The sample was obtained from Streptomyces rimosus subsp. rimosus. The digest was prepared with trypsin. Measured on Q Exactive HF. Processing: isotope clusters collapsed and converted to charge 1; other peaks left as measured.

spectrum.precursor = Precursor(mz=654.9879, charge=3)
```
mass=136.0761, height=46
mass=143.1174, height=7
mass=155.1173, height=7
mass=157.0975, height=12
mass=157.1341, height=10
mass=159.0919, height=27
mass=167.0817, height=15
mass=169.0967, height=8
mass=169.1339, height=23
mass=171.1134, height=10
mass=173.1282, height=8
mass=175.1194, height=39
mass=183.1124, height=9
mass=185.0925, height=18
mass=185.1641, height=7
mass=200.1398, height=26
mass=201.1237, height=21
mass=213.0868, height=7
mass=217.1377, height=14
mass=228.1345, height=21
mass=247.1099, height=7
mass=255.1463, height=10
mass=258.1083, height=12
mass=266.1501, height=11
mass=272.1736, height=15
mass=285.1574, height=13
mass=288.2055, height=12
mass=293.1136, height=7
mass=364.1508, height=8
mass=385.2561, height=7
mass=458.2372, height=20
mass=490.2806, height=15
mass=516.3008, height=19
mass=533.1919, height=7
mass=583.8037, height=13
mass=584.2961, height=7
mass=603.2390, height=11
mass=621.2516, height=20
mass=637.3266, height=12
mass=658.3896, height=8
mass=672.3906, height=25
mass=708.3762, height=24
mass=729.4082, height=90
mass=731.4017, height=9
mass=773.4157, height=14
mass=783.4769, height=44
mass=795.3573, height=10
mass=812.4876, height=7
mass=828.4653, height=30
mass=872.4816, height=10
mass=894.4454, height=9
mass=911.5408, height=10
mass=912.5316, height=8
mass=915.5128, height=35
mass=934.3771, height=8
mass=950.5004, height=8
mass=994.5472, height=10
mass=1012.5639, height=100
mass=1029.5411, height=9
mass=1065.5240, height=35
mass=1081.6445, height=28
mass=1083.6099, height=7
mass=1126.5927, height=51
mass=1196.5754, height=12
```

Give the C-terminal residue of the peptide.
Arginine, i.e. R.

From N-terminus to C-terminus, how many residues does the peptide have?
It has 18 residues.

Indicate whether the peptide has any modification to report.
No, nothing to report.

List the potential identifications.
QEYEAMQAPSVGGVMLPR
Match confidence: very strong, 99%
Alternatives: none close

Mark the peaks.
136.0761 (imm Y), 157.0975 (int. VG), 167.0817 (int. PS-18), 169.0967 (int. AP), 175.1194 (y1), 185.0925 (int. PS), 255.1463 (y2-17), 258.1083 (b2), 272.1736 (y2), 293.1136 (int. EY), 364.1508 (int. YEA), 385.2561 (y3), 516.3008 (y4), 533.1919 (b4-17), 603.2390 (b5-18), 621.2516 (b5), 672.3906 (y6), 729.4082 (y7), 828.4653 (y8), 915.5128 (y9), 934.3771 (b8-17), 994.5472 (y10-18), 1012.5639 (y10), 1083.6099 (y11)